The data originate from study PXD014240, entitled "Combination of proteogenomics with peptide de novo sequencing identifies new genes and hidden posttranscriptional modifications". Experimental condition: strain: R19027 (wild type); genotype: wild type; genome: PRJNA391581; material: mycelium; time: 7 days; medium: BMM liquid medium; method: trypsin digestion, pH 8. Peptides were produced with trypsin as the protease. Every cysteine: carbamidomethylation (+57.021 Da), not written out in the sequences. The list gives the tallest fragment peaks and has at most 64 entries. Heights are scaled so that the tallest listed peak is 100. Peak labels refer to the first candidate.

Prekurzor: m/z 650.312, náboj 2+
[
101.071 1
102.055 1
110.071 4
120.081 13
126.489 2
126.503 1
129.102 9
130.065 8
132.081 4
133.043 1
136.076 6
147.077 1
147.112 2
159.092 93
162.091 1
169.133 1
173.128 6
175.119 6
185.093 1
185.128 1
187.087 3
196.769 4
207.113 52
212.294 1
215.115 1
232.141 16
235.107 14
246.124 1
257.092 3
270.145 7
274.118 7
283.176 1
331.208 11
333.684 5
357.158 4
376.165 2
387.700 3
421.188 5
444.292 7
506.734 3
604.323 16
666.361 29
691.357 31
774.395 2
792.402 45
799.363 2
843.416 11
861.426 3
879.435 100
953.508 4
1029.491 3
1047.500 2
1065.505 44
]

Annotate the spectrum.
175.119 → y1 +R
232.141 → y2 +G
331.208 → y3 +V
444.292 → y4 +I
604.323 → y5 +C
691.357 → y6 +S
792.402 → y7 +T
879.435 → y8 +S
1065.505 → y9 +W
235.107 → b2 +SF
421.188 → b3 +W
215.115 → y2-NH3
774.395 → y7-H2O
387.700 → y7-H2O(2+)
861.426 → y8-H2O
1047.500 → y9-H2O
207.113 → a2
246.124 → WS-CO internal
274.118 → WS internal
120.081 → Imm-F
133.043 → Imm-C(cam)
159.092 → Imm-W

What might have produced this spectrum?
SFWSTSCIVGR, probability 0.99